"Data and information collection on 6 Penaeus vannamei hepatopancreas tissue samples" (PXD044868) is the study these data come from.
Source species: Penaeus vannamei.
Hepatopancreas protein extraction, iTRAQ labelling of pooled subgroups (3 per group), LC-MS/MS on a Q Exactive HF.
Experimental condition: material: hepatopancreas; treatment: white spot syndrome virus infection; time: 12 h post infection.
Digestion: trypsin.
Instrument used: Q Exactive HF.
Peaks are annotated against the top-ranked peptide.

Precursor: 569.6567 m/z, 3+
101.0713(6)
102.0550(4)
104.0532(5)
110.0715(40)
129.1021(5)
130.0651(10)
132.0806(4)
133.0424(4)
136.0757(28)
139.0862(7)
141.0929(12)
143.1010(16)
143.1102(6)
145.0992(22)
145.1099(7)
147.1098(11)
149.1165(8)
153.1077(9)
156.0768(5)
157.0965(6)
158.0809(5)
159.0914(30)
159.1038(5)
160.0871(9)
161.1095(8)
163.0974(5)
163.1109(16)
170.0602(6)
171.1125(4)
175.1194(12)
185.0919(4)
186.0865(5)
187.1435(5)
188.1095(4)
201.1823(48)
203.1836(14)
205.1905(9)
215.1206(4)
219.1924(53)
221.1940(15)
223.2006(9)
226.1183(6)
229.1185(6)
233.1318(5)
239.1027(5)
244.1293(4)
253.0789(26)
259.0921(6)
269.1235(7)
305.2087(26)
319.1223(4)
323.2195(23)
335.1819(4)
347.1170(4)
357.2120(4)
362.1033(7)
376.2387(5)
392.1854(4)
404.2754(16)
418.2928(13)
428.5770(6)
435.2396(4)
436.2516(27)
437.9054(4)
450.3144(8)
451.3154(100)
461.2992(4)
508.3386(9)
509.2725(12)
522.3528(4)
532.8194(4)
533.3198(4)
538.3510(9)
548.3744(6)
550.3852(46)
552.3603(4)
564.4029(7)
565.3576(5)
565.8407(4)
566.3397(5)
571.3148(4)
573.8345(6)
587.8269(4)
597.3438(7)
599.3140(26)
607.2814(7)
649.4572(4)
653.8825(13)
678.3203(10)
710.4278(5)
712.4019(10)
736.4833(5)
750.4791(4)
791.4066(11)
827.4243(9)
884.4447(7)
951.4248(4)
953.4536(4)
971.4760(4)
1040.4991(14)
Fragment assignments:
| m/z | ion |
|---|---|
| 451.3154 | y1 |
| 550.3852 | y2 |
| 136.0757 | immonium Y |
| 436.2516 | b1 |
| 305.2087 | whole tag |
| 599.3140 | b2 |
| 1040.4991 | b7-H2O |
| 712.4019 | b3 |
| 827.4243 | b4 |
| 884.4447 | b5 |
| 104.0532 | immonium M |
| 736.4833 | y4 |
| 571.3148 | a2 |
| 347.1170 | internal DGSS |
| 649.4572 | y3 |
| 971.4760 | b6 |
Suggested sequence: [+304.2054]-MYLDGSSVVK[+304.2054]
Conf.: 99%
PTMs: an iTRAQ 8-plex tag on the N-terminus and an iTRAQ 8-plex tag on K10
Intensity explained: 29%
Bonds covered: 9 of 9
From protein: Protein sel-1-like protein (C7M84_014820, A0A3R7LZ15)
Protein's organism: Penaeus vannamei
Neutral mass: 1705.948 Da
Stretches of unproven order: none